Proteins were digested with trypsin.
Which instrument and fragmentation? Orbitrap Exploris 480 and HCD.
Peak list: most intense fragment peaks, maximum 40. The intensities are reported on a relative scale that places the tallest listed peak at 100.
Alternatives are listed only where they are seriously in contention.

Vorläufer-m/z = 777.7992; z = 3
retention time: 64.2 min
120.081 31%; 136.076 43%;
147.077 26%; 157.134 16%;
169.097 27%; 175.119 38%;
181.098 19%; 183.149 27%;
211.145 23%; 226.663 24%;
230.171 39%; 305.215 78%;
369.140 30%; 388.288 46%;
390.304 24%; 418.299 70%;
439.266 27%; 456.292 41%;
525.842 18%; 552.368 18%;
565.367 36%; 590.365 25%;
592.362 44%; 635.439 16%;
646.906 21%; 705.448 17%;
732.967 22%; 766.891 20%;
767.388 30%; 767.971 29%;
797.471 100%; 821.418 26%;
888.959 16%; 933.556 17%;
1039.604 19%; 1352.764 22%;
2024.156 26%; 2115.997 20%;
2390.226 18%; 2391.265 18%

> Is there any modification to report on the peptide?
Yes. To be listed: a TMTpro tag on the N-terminus and a TMTpro tag on K2.

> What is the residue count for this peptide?
Its length is 15 residues.

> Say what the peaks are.
y1 +R 175.12
y4 +PAI 456.29
y7 +PLM 797.47
y9 +LE 1039.60
y12 +AEL 1352.76
b1 +[+304.2071]-L 418.30
b4^2 +K[+304.2071]EA 525.84
b5^2 +E 590.37
b6^2 +L 646.91
b8^2 +LE 767.97
y4-NH3 439.27
a1 390.30
intact tag 305.22

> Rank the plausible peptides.
[+304.2071]-LK[+304.2071]EAELLEPLMPAIR (0.99)

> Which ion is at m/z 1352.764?
The ion y12 gives the peak at m/z 1352.764; it corresponds to the last 12 residues (AELLEPLMPAIR), charge 1+.

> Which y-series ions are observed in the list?
y1, y4, y7, y9 and y12.

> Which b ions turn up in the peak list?
b1, b4, b5, b6 and b8.